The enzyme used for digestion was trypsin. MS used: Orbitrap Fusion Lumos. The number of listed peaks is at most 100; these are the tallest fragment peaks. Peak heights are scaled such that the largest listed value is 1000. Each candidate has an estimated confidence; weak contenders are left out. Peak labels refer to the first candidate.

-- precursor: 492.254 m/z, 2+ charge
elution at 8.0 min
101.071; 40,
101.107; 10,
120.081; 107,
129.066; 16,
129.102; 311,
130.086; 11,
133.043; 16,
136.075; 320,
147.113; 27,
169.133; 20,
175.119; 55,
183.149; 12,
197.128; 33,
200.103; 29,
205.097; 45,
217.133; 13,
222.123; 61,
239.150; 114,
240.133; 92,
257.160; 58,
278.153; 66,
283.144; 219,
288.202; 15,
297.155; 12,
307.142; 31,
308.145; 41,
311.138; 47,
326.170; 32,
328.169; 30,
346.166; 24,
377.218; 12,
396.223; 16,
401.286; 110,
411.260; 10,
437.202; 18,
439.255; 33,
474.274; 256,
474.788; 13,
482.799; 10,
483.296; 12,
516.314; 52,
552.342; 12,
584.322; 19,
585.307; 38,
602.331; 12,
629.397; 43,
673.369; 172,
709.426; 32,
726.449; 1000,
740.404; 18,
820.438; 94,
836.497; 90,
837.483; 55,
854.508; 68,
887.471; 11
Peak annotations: y1 147.113 | y2 278.153 | y3 377.218 | y4 474.274 | y5 602.331 | y6 673.369 | y7 820.438 | b2 311.138 | y1-H2O 129.102 | y1-NH3 130.086 | y5-NH3 585.307 | a2 283.144 | internal AQP 297.155 | internal PVM 328.169 | internal AQPV 396.223 | immonium Q 101.071 | immonium K 101.107 | immonium F 120.081 | immonium Y 136.075
Peptide: YFAQPVMK
ID confidence: very strong
Calculated monoisotopic mass: 982.4946 Da | Matched intensity: 44% | Backbone bonds with an ion: 7 of 7 | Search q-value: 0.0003 | Precursor neutral mass: 982.493 Da | Stretches of unproven order: none